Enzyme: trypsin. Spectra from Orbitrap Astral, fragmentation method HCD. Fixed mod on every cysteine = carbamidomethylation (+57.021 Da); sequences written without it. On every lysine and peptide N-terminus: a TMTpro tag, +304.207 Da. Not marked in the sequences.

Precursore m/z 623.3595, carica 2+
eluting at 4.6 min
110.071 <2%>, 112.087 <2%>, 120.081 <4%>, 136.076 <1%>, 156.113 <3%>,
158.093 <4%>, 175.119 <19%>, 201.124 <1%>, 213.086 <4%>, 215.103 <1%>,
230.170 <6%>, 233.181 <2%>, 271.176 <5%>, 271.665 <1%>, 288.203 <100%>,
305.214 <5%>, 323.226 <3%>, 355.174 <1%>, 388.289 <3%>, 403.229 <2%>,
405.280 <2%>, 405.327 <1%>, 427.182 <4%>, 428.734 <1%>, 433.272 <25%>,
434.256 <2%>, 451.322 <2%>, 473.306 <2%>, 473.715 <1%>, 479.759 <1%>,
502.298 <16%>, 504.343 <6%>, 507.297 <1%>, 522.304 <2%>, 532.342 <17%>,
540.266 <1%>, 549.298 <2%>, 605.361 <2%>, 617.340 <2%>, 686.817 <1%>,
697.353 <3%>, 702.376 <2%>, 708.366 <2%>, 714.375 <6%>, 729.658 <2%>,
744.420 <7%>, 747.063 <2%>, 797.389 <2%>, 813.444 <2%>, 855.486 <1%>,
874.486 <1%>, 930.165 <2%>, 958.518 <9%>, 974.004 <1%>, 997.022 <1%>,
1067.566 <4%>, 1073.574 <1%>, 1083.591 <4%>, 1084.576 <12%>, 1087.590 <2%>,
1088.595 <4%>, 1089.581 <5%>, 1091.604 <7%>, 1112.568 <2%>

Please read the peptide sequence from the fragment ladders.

For precursor m/z 623.3595 and charge 2+: neutral mass 1244.704 Da.

y series, C-terminal end first, starting from the mass of water plus a proton (19.018):
y1 175.119: +156.101 = R
y2 288.203: +113.084 = L/I
y3 403.229: +115.026 = D
y4 502.298: +99.069 = V
y6 714.375: +212.077 = possibly D + P (order not shown)
y7 813.444: +99.069 = V
Remaining mass between the last y ion and MH+: 432.27 = Q with the terminal +304.21

b ladder, read from the N-terminal end, beginning with a proton (1.007):
b1 433.272: +432.265 = Q with the terminal +304.21
b2 532.342: +99.070 = V
b4 744.420: +212.078 = possibly D + P (order not shown)
b6 958.518: +214.098 = possibly D + V (order not shown)
Delta (MH+ - H2O - last b): 269.18 = possibly L/I + R (order not shown)

Result: QV{212.078}VDLR, incomplete where a mass is shown. L = Leu or Ile.

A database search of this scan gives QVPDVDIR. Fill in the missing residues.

212.078 Da is PD, whose residues add up to 212.080.
Its calculated mass is 1244.705 Da, and the precursor gives 1244.704.

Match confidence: 0.99
Annotated peaks: 175.12 y1, 288.20 y2, 403.23 y3, 502.30 y4, 714.38 y6, 813.44 y7, 433.27 b1, 532.34 b2, 744.42 b4, 958.52 b6, 158.09 y1-NH3, 271.18 y2-NH3, 697.35 y6-NH3, 405.28 a1, 504.34 a2, 213.09 int PD, 215.10 int DV, 427.18 int PDVD, 540.27 int PDVDI, 112.09 imm(R-NH3), 305.21 cleaved tag